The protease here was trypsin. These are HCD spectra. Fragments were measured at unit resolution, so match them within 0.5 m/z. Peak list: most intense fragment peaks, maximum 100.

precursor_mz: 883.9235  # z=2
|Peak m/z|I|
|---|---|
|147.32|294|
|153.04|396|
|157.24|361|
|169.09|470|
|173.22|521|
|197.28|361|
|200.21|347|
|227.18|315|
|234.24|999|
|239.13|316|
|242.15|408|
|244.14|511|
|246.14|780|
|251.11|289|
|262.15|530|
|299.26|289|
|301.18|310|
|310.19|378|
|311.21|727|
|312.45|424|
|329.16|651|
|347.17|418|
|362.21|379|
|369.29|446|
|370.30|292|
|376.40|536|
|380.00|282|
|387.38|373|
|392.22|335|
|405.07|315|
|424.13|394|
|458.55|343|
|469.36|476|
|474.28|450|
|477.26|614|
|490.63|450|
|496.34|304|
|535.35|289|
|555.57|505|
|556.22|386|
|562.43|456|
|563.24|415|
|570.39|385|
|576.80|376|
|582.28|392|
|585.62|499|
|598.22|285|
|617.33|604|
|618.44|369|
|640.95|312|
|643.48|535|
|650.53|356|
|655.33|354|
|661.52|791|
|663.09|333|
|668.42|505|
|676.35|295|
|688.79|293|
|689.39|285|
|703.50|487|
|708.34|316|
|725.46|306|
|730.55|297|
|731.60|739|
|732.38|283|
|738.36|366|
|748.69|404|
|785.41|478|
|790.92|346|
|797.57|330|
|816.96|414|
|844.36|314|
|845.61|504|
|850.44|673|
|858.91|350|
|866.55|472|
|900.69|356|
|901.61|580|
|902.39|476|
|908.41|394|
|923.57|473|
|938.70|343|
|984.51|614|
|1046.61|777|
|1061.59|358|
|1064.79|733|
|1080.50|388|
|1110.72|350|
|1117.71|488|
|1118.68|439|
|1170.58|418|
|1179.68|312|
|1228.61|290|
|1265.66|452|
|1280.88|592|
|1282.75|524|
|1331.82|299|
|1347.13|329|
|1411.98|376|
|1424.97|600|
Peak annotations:
147.32 y1
234.24 y2
347.17 y3
562.43 y5
661.52 y6
1046.61 y9
1117.71 y10
246.14 b2
1228.61 y11-NH3
What it could be:
* MNFEQAQQEVNTLSK (prob. 0.99)
Mods: none; Monoisotopic mass: 1765.8305 Da; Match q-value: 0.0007